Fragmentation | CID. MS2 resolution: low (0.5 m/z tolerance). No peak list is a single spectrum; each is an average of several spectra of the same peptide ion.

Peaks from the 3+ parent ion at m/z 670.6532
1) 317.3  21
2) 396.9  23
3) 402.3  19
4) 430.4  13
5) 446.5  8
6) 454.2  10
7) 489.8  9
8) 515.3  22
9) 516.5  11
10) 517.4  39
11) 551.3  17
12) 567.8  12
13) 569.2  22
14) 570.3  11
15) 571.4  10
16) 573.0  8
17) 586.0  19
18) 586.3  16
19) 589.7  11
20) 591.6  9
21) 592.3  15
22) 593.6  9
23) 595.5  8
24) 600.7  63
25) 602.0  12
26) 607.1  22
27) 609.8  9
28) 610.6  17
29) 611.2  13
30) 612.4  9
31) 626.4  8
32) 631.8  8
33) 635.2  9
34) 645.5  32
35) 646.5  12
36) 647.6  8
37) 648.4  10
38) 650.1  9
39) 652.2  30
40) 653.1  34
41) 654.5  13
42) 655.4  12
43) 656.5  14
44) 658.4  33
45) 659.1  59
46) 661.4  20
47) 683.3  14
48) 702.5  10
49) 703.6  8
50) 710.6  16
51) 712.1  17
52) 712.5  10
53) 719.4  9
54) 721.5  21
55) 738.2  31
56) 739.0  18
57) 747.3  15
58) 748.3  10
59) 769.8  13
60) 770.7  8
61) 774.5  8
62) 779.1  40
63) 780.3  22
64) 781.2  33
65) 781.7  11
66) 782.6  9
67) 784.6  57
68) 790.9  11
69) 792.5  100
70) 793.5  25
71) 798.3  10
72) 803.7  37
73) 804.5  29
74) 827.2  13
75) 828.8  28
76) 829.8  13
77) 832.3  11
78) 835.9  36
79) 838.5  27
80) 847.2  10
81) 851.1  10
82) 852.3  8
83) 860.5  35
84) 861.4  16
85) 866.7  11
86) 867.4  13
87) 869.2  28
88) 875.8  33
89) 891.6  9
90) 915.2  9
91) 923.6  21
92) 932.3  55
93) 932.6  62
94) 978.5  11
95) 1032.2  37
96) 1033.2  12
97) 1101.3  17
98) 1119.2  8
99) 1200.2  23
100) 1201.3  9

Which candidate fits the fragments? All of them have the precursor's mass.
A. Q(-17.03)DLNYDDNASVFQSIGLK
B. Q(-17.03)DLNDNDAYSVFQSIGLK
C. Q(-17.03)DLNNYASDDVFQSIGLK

B.

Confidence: very strong
Explained peaks:
317.3	y3
430.4	y4
454.2	b4
489.8	y9^2
517.4	y5
551.3	b5-H2O or b10-H2O^2
569.2	b5
600.7	b11-H2O^2
607.1	y11^2
609.8	b11^2
645.5	y6
646.5	y6 isotope
683.3	b6 or b12^2
721.5	y13^2
747.3	b13^2
774.5	y7-H2O
779.1	y14^2
790.9	b14^2
792.5	y7
793.5	y7 isotope
798.3	b7
835.9	y15^2
875.8	b16^2
891.6	y8
932.6	b17^2
978.5	y9